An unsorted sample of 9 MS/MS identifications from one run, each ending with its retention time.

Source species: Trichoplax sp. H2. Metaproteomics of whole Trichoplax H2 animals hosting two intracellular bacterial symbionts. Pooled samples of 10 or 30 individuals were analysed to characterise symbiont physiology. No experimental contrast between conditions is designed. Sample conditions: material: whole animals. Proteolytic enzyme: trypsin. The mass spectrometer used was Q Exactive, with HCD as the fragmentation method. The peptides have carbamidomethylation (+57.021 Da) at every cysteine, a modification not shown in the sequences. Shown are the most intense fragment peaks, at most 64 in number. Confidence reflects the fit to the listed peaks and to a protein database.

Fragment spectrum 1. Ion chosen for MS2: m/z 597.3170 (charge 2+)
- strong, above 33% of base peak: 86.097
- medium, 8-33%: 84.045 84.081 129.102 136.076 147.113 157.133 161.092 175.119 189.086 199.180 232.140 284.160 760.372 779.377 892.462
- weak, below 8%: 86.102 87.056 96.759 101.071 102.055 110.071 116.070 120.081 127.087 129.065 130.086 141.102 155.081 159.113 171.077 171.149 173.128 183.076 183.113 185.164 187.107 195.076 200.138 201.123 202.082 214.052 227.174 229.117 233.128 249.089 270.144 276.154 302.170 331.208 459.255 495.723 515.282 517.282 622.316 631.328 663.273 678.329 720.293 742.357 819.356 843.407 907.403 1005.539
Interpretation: TSIITSTDVEK 99%
Explained peaks: 84.045 immonium E-H2O, 84.081 immonium K-NH3, 86.097 immonium L/I, 102.055 immonium E, 129.102 y(1)-H2O, 130.086 y(1)-NH3, 147.113 y(1), 161.092 a(2), 171.077 b(2)-H2O, 173.128 internal SI-CO, 183.113 internal SI-H2O, 189.086 b(2), 199.180 internal II-CO, 201.123 internal SI, 227.174 internal II, 229.117 internal VE, 276.154 y(2), 284.160 b(3)-H2O, 302.170 b(3), 678.329 y(6), 779.377 y(7), 892.462 y(8), 1005.539 y(9)
Looks chimeric with: VSTM[Oxidation]ENWVGR (2+, m/z 597.78): 175.119 y(1), 187.107 b(2), 232.140 y(2), 331.208 y(3), 631.328 y(5), 760.372 y(6), 907.403 y(7)
Elution time: 101.9 minutes

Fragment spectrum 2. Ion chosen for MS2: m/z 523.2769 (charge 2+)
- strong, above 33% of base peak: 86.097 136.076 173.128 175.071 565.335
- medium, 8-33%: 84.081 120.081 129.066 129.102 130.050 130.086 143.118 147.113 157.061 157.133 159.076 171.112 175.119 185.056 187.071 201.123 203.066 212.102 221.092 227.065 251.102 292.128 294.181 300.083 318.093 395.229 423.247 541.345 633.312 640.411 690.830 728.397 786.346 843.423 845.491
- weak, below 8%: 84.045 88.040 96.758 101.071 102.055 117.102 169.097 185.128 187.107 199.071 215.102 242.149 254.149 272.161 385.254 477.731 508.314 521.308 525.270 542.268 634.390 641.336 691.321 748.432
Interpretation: GLAYVGFYR 99%
Explained peaks: 86.097 immonium L/I, 120.081 immonium F, 136.076 immonium Y, 143.118 a(2), 171.112 b(2), 175.119 y(1), 242.149 b(3), 542.268 y(4), 641.336 y(5)
Elution time: 183.8 minutes

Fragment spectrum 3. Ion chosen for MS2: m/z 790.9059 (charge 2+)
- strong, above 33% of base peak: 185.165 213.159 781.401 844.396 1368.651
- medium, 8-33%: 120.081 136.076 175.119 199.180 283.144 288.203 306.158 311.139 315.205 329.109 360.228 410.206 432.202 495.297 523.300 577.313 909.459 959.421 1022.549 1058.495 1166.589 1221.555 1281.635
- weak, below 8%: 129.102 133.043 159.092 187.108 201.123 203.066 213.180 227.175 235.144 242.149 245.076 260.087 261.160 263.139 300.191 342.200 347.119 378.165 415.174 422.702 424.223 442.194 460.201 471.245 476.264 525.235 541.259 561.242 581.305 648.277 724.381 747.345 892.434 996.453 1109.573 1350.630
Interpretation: IVSDGSIQGFTGLMR 99%
Explained peaks: 120.081 immonium F, 175.119 y(1), 185.165 a(2), 187.108 internal VS, 201.123 internal SI, 203.066 internal SD, 213.159 b(2), 242.149 internal IQ, 260.087 internal SDG, 300.191 b(3), 306.158 y(2), 347.119 internal SDGS, 476.264 y(4), 541.259 b(6)-H2O, 577.313 y(5), 724.381 y(6), 781.401 y(7), 892.434 y(8)-NH3, 909.459 y(8), 1022.549 y(9), 1109.573 y(10), 1166.589 y(11), 1281.635 y(12), 1350.630 y(13)-H2O, 1368.651 y(13)
Looks chimeric with: VLFYVDPVSEPCR (2+, m/z 790.89): 360.228 b(3), 432.202 y(3), 561.242 y(4), 648.277 y(5), 747.345 y(6), 844.396 y(7), 959.421 y(8), 1058.495 y(9), 1221.555 y(10)
Elution time: 242.4 minutes

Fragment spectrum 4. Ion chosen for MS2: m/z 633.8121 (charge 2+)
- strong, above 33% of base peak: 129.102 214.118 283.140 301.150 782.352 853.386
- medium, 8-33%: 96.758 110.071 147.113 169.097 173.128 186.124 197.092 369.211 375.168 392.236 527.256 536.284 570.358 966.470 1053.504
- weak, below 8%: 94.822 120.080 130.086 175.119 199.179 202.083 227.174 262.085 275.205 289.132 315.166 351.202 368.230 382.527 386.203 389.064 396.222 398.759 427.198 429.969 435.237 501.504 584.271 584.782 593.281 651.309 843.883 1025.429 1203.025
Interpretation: VNSIAMDTCKK 99%
Explained peaks: 129.102 y(1)-H2O, 130.086 y(1)-NH3, 147.113 y(1), 186.124 a(2), 197.092 b(2)-NH3, 202.083 internal NS, 214.118 b(2), 262.085 internal TC, 275.205 y(2), 283.140 b(3)-H2O, 289.132 internal CK, 301.150 b(3), 315.166 internal NSI, 386.203 internal NSIA, 396.222 b(4)-H2O, 427.198 y(7)++, 435.237 y(3), 527.256 y(9)++, 536.284 y(4), 584.271 y(10)++, 651.309 y(5), 782.352 y(6), 853.386 y(7), 966.470 y(8), 1053.504 y(9)
Elution time: 49.9 minutes

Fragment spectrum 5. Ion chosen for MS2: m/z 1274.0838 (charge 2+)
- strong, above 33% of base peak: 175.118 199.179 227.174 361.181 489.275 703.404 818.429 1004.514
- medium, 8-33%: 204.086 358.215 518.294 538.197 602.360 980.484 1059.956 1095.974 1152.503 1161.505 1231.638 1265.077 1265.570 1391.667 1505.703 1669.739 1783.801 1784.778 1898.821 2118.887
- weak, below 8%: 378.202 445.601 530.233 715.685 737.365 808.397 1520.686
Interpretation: LLMAGYDDYNCNIWDTLKGER 99%
Explained peaks: 175.118 y(1), 199.179 a(2), 227.174 b(2), 358.215 b(3), 361.181 y(3), 489.275 y(4), 602.360 y(5), 703.404 y(6), 818.429 y(7), 1004.514 y(8), 1059.956 y(17)++, 1231.638 y(10), 1265.077 parent-H2O++, 1265.570 parent-NH3++, 1391.667 y(11), 1505.703 y(12), 1783.801 y(14), 1898.821 y(15), 2118.887 y(17)
Elution time: 403.5 minutes

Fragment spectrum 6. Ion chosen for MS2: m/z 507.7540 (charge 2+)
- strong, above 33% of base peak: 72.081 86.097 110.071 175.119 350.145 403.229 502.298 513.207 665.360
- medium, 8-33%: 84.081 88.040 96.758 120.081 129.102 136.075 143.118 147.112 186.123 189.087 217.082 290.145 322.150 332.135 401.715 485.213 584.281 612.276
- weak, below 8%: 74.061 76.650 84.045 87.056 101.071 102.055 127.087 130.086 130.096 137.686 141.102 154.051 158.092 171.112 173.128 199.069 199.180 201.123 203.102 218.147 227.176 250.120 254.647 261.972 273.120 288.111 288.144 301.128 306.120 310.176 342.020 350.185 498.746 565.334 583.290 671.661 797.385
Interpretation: [Gln->pyro-Glu]-QTHYVLDR 99%
Explained peaks: 72.081 immonium V, 74.061 immonium T, 84.045 a(1), 86.097 immonium L/I, 88.040 immonium D, 101.071 immonium Q, 110.071 immonium H, 136.075 immonium Y, 158.092 y(1)-NH3, 175.119 y(1), 273.120 y(2)-NH3, 290.145 y(2), 301.128 internal HY, 322.150 a(3), 332.135 b(3)-H2O, 350.145 b(3), 401.715 y(6)++, 403.229 y(3), 485.213 a(4), 498.746 parent-H2O++, 502.298 y(4), 513.207 b(4), 584.281 a(5), 612.276 b(5), 665.360 y(5)
Elution time: 94.1 minutes

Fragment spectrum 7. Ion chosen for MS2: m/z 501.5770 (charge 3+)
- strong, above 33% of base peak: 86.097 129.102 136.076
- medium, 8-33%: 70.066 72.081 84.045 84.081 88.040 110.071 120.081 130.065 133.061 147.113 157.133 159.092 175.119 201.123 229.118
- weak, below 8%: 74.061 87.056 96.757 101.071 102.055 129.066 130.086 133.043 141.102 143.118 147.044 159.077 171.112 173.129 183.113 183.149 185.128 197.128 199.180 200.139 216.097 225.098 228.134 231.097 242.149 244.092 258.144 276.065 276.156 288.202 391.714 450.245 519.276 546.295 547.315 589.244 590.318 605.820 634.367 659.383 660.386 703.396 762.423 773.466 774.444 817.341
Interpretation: DCQISHGAAQFLR 99%
Explained peaks: 84.045 immonium Q-NH3, 86.097 immonium L/I, 88.040 a(1), 101.071 immonium Q, 110.071 immonium H, 120.081 immonium F, 133.043 immonium C(cam), 175.119 y(1), 276.065 b(2), 288.202 y(2), 450.245 y(8)++, 605.820 y(11)-NH3++, 634.367 y(5), 762.423 y(7)
Elution time: 133.3 minutes

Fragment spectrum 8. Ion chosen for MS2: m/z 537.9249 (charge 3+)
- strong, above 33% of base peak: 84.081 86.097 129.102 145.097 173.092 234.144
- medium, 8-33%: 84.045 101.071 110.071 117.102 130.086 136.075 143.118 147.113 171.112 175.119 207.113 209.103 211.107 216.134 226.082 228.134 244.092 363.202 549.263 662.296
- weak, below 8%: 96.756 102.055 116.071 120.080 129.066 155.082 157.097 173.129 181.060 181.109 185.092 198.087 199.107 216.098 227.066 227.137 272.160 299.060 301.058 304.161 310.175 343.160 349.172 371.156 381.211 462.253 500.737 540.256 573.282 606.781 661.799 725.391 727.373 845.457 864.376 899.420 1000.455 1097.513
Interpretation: TAVQDPTGDHQLDSK 99%
Explained peaks: 84.045 immonium Q-NH3, 84.081 immonium K-NH3, 86.097 immonium L/I, 101.071 immonium Q, 110.071 immonium H, 129.102 y(1)-H2O, 130.086 y(1)-NH3, 143.118 internal AV-CO, 145.097 a(2), 147.113 y(1), 155.082 b(2)-H2O, 171.112 internal AV, 173.092 b(2), 199.107 internal PT, 216.098 internal QD-CO, 216.134 y(2)-H2O, 228.134 internal VQ, 234.144 y(2), 244.092 internal QD, 272.160 b(3), 343.160 internal VQD, 349.172 y(3), 371.156 internal DPTG, 462.253 y(4), 500.737 y(9)++, 540.256 y(10)-H2O++, 549.263 y(10)++, 573.282 y(5)-NH3, 606.781 y(11)++, 661.799 y(12)-H2O++, 662.296 y(12)-NH3++, 727.373 y(6), 899.420 y(8), 1097.513 y(10)
Elution time: 62.1 minutes

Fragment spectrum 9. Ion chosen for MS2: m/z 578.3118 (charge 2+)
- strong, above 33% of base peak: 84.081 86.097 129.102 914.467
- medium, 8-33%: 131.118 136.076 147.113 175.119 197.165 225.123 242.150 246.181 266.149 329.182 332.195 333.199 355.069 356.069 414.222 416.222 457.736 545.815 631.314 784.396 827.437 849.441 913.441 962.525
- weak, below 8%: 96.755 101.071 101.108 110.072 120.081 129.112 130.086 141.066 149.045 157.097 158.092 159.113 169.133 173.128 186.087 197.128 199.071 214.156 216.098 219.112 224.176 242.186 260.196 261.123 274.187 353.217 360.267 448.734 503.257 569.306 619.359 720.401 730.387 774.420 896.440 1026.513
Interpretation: IQSPVQSPGSR 99%
Explained peaks: 86.097 immonium L/I, 101.071 immonium Q, 129.112 immonium R, 158.092 y(1)-NH3, 175.119 y(1), 214.156 a(2), 225.123 b(2)-NH3, 242.150 b(2), 329.182 b(3), 414.222 y(8)++, 416.222 y(4), 448.734 y(9)-H2O++, 457.736 y(9)++, 503.257 y(5), 569.306 parent-H2O++, 631.314 y(6), 730.387 y(7), 827.437 y(8), 914.467 y(9)
Elution time: 71.0 minutes